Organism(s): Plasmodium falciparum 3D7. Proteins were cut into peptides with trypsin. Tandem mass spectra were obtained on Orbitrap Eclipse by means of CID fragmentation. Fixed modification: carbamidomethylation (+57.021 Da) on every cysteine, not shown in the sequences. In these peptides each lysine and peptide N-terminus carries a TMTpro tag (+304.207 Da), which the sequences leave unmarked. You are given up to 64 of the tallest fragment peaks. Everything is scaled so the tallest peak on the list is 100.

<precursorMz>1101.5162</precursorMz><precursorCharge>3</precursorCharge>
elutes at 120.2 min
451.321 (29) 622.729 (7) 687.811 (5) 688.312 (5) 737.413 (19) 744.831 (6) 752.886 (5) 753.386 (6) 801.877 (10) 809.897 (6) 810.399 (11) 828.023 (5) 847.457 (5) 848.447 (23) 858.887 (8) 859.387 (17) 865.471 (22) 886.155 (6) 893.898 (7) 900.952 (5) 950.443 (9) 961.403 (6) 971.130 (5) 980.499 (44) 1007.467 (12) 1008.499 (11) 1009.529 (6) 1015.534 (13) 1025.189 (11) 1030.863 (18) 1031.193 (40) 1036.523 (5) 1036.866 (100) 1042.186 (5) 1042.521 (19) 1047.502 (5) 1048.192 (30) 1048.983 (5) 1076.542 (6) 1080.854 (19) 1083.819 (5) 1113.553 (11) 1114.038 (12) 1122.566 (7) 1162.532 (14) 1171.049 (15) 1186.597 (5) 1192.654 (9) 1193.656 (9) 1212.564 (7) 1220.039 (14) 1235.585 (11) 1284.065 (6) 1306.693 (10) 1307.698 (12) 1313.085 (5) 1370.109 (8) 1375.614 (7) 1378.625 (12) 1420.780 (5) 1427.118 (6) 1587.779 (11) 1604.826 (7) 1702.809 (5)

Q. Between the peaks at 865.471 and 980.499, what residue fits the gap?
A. Gap 115.028: aspartate (D), residue mass 115.027.

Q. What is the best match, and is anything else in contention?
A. M[Oxidation]NS[Phospho]IDHIYNIDS[Phospho]LNVIDQGNDK, 0.98

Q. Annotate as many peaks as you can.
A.
451.321	y1
687.811	b8^2+
688.312	b8^2+ M+1
737.413	y4
744.831	b9^2+
809.897	b11-H3PO4^2+
810.399	b11-H3PO4^2+ M+1
847.457	y5-H2O
848.447	y5-NH3
858.887	b11^2+
865.471	y5
961.403	b5
980.499	y6
1192.654	y8
1193.656	y8 M+1
1306.693	y9
1307.698	y9 M+1

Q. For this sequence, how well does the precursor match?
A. Taking 1101.5148 as the calculated m/z, the error equals +1.3 ppm.

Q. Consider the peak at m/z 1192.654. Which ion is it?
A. The ion y8 gives the peak at m/z 1192.654; it corresponds to the last 8 residues (VIDQGNDK), charge 1+.

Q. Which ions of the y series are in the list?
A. y1, y4, y5, y6, y8 and y9.